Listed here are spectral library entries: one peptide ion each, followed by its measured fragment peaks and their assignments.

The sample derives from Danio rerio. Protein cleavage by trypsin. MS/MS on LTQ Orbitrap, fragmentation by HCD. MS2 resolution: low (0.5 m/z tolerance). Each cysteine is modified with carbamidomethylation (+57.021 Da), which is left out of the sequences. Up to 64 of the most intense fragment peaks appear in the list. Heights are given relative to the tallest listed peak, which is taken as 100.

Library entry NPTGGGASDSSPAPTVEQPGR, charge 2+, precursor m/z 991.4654
138.19  55
143.99  15
163.01  21
240.23  26
251.10  22
267.15  15
329.13  32 = y3
338.87  19
352.83  43
368.23  27
439.72  34
441.28  38
457.10  27 = y4
458.14  24
471.30  18
485.11  25
549.45  44
555.08  47 = b7
575.69  39
586.26  46 = y5
593.13  34
595.06  27
619.54  69
637.02  50
643.22  39
663.83  87
684.42  60
699.92  42
713.00  48
726.82  52
732.98  45
742.62  51
746.26  58
780.75  47
840.42  38
858.43  37
859.23  46
877.24  77
883.43  80 = y8
884.52  51 = y8 iso1
932.37  44
934.58  89 = y20^2
959.46  33
1007.85  18
1013.64  18
1028.43  28 = b12
1051.43  100 = y10
1052.62  36 = y10 iso1
1092.17  25
1138.59  53 = y11
1185.42  31
1196.43  16 = b14
1222.48  15
1304.76  33
1340.71  26 = y13
1341.63  31
1427.73  33 = y14
1429.73  32
1435.07  20
1556.23  37
1557.68  14
1585.66  30
1612.88  54 = y17
1613.76  17 = y17 iso1
Confidence: 99%

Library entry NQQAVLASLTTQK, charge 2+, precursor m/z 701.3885
128.27  62
129.18  38
158.04  34
166.98  36
184.09  30
186.96  33
201.08  41
226.27  77
234.92  84
243.05  48 = b2
244.08  42
251.14  59
309.14  25
318.52  34
371.17  52 = b3
381.14  27
382.12  42
396.86  49
424.21  53 = b4-18
442.24  47 = b4
456.72  41
459.28  54
477.23  77 = y4
487.29  51
501.68  34
533.19  29
537.34  47
541.31  29 = b5
543.30  63
590.33  35 = y5
605.64  24
606.25  35
658.21  32
677.26  26 = y6
684.71  25
692.45  30 = precursor-18^2
730.24  25
740.01  43
748.27  49 = y7
773.48  45
779.02  28
783.37  46
800.83  70
801.46  31
835.49  30
861.86  100
862.57  41
878.32  33
933.50  68
949.52  29
960.68  61 = y9
993.50  22
1009.30  24
1031.55  85 = y10
1032.36  46 = y10 iso1
1065.76  23
1082.49  63
1110.60  48
1159.74  50 = y11
1164.63  23
1233.72  27
1254.72  36
1296.42  23
1297.79  33
Confidence: 99%

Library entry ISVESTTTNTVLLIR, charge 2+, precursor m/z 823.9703
136.13  14
159.11  18
173.18  11 = a2
175.14  26 = y1
187.12  14
199.03  12
201.23  44 = b2
213.22  10
227.18  11
229.18  20
282.19  37 = b3-18
288.18  21 = y2
300.24  9 = b3
316.20  20
353.31  7
381.21  9
385.27  11
399.12  8
401.22  23 = y3 or a4
411.01  15
429.25  14 = b4
485.61  14
514.35  20 = y4
551.28  8
569.64  8
572.17  9
583.10  8
591.54  12
613.49  9 = y5
614.58  9
625.33  10
643.42  11
657.32  20
674.93  9
706.18  11
714.65  14 = y6
715.41  14
731.13  16
732.37  8
745.07  8
801.52  12
806.40  16
810.53  10 = y7-18
828.57  27 = y7
900.80  16
929.64  75 = y8
930.56  15 = y8 iso1
974.55  16
1013.29  10
1030.67  63 = y9
1031.54  32 = y9 iso1
1087.47  13
1131.72  53 = y10
1132.71  39 = y10 iso1
1182.83  13
1218.66  100 = y11
1219.72  48 = y11 iso1
1313.59  10
1314.57  16
1329.72  10 = y12-18
1330.70  13 = y12-17
1347.71  63 = y12
1348.75  34 = y12 iso1
1446.91  14 = y13
Confidence: 99%